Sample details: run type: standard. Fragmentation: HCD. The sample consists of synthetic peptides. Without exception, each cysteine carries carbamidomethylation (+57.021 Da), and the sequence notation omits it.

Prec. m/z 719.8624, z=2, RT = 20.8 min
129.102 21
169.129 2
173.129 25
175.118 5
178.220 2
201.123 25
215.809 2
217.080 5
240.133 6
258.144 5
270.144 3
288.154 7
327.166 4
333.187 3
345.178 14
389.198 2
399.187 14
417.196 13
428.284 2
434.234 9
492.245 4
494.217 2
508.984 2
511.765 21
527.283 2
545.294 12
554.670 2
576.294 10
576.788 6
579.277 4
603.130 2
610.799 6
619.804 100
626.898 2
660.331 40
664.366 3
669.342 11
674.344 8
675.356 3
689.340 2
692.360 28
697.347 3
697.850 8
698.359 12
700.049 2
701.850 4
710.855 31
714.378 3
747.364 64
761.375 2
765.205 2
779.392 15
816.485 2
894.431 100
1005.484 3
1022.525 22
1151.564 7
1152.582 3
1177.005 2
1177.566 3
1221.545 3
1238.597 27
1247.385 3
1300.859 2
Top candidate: TVSEKFSPETASR [99%]
Formula: C61H99N17O23
Precursor error: +0.2 ppm
Explained intensity: 86%
Cleavages seen: 11 of 12
Residues the ladder does not order: P8-E9
Fragment ions:
894.431  y8
619.804  y11++
747.364  y7
660.331  y6
710.855  parent-H2O++
692.360  b6
1238.597  y11
173.129  a2
201.123  b2
1022.525  y9
511.765  y9++
779.392  b7
399.187  b4-H2O
345.178  internal-SEK
417.196  b4
545.294  b5
669.342  y12++
576.294  y10++
434.234  y4
674.344  b6-H2O
288.154  b3
1151.564  y10
240.133  internal-EK-H2O
610.799  y11-H2O++
217.080  internal-SE
258.144  internal-EK
175.118  y1
492.245  internal-SEKF
327.166  internal-SEK-H2O
270.144  b3-H2O
1005.484  b9
1177.566  b11
664.366  a6
333.187  y3
761.375  b7-H2O
527.283  b5-H2O